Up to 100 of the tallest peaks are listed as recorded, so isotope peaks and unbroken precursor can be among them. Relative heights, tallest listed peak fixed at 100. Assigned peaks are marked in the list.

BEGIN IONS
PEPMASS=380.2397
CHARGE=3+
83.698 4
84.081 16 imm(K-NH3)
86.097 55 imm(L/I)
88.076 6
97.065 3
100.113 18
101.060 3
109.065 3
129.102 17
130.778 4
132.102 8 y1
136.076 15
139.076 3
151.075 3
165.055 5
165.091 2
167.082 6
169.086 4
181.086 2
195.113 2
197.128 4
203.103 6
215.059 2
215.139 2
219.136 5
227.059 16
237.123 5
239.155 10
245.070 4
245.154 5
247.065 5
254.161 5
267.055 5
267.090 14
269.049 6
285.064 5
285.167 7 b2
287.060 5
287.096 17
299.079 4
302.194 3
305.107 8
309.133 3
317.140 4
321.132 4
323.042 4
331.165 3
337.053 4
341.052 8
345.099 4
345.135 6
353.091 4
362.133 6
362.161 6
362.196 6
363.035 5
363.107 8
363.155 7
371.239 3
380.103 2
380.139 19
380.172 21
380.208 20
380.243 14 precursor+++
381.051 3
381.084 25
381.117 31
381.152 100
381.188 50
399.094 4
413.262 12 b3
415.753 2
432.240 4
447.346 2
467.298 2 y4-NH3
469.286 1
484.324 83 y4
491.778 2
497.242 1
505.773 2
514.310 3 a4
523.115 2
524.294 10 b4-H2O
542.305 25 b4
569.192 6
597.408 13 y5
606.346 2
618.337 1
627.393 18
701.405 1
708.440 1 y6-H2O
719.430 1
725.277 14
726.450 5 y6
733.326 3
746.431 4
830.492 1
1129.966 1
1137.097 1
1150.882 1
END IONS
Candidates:
1. RQKEIPRVL (99%)
Modifications: none | Theoretical neutral mass: 1137.6982 Da | Intensity explained: 28% | Backbone bonds with an ion: 5 of 8 | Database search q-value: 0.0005 | From protein: DNA (cytosine-5)-methyltransferase 1 (DNMT1, P26358) | Residues: 903-911 | Order taken from the database: R1-Q2, P6-V8

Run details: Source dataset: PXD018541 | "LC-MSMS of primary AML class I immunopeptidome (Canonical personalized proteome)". The sample was taken from Homo sapiens. Sample details: material: leukemic blasts; clinical group: acute myeloid leukemia; extract: MHC class I peptides. No digest: the peptides were measured without adding a protease. MS used: Q Exactive HF.